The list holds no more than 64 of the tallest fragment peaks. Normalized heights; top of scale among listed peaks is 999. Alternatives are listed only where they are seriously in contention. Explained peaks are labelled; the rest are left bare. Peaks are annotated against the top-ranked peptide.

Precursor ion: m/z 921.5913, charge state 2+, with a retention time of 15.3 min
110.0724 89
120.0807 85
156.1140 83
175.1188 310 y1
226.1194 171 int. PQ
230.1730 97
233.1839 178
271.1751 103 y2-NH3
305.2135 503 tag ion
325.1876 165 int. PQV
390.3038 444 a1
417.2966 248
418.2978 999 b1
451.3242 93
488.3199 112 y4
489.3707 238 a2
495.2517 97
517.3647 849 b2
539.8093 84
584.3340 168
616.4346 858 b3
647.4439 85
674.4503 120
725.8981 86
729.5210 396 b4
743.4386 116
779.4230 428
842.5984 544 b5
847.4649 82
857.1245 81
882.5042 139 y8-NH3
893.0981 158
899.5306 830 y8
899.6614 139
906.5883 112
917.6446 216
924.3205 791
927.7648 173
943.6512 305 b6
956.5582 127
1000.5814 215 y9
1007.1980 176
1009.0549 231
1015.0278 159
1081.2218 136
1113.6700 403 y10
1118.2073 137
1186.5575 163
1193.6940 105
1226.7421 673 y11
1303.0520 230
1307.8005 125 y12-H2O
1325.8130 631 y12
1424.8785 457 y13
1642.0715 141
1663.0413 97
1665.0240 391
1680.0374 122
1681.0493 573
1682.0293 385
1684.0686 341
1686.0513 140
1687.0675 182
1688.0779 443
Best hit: [TMTpro]-LVVLITPQVSSLLR, 99%
Modified residues: a TMTpro tag on the N-terminus
Backbone bonds with an ion: 8 of 13
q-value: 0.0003
Source protein: Glycogenin-2 (GYG2, O15488)
Location: 68-81
Species: Homo sapiens
Precursor neutral mass: 1841.168 Da
Residues whose order the peaks leave open: P7-S10, S11-L13

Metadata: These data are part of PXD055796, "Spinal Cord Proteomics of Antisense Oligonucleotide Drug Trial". In terms of species, the sample is from Homo sapiens. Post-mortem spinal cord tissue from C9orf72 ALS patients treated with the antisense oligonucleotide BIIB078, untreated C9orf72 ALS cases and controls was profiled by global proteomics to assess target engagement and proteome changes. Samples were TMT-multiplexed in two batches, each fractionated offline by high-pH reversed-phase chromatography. For digestion, trypsin was used. Tandem mass spectra were obtained on Orbitrap Astral by means of HCD fragmentation.